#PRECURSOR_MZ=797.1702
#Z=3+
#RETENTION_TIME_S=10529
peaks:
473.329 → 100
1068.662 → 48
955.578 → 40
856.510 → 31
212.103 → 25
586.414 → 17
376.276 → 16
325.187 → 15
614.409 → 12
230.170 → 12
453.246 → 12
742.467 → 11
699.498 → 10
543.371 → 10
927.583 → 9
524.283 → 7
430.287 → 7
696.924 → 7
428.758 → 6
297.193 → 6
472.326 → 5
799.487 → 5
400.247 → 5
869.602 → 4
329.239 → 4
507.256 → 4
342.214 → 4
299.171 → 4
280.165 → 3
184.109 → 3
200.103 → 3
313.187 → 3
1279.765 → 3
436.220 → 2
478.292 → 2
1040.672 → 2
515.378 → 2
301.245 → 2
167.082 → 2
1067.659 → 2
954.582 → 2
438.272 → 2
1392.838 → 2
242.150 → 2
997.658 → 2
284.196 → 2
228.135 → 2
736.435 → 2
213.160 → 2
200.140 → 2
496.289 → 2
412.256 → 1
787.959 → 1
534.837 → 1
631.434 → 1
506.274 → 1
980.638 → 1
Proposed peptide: [TMT6plex]-VTIAQGGVLPNIQAVLLPK[TMT6plex]
Assignment confidence: 99%
Molecular formula: C105[13C]8H195N25[15N]2O28
Calculated monoisotopic mass: 2388.4874 Da
Intensity explained: 88%
Backbone bonds with an ion: 16 of 18
Neutral mass: 2388.489 Da
Order not fixed by the main ion series: P10-N11, A14-V15
What each peak is: {"int PN-CO": 184.11, "int AQ": 200.10, "int NI-CO": 200.14, "int PN": 212.10, "int VL": 213.16, "int NI": 228.14, "intact tag": 230.17, "int IQ": 242.15, "int AVL": 284.20, "int QAV": 299.17, "a1": 301.25, "int IAQ": 313.19, "int LPN": 325.19, "b1": 329.24, "y1": 376.28, "int IQAV": 412.26, "b2": 430.29, "int LPNI": 438.27, "int PNIQ": 453.25, "y2": 473.33, "a3": 515.38, "int PNIQA": 524.28, "b3": 543.37, "y3": 586.41, "b4": 614.41, "y4": 699.50, "b5": 742.47, "b6": 799.49, "b7": 856.51, "y6": 869.60, "a8": 927.58, "b8": 955.58, "y7-NH3": 980.64, "y7": 997.66, "a9": 1040.67, "b9": 1068.66, "b11": 1279.77, "b12": 1392.84}

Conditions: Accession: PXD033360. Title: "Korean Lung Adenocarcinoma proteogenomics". Sample source (organism): Homo sapiens. Sample conditions: material: lung tissue; clinical group: never-smoker lung adenocarcinoma without EGFR or ALK alteration; extract: tryptic peptides, high-pH reversed-phase fraction, global proteome; fraction: 8. Protease for the digest: trypsin. The measurements used Q Exactive as the mass spectrometer and HCD for fragmentation.